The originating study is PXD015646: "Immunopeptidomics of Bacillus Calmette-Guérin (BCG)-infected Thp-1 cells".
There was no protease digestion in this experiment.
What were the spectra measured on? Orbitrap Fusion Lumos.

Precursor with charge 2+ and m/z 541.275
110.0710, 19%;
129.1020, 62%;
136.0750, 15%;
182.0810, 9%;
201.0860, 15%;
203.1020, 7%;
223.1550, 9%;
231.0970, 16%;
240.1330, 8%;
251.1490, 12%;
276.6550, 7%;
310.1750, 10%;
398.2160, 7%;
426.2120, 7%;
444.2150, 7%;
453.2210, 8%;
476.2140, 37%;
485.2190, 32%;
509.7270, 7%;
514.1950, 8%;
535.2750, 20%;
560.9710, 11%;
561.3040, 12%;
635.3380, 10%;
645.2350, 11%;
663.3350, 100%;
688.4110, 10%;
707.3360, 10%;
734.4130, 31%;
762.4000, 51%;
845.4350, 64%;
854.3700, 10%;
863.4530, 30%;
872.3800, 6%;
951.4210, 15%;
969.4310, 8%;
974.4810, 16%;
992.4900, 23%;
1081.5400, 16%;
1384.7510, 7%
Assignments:
- 110.07: imm H
- 201.09: y2-H2O
- 203.10: internal TE-CO
- 223.16: a2
- 231.10: internal TE
- 251.15: b2
- 398.22: b3
- 535.28: b4
- 635.34: a5
- 663.34: b5
- 762.40: b6
- 845.44: b7-H2O
- 863.45: b7
- 974.48: b8-H2O
- 992.49: b8
- 1081.54: p
First choice: HLFHQVTEA - very high
Modifications: none
Formula: C49H72N14O14
Intensity explained: 54%
Backbone bonds with an ion: 7 of 8
Observed mass: 1080.535 Da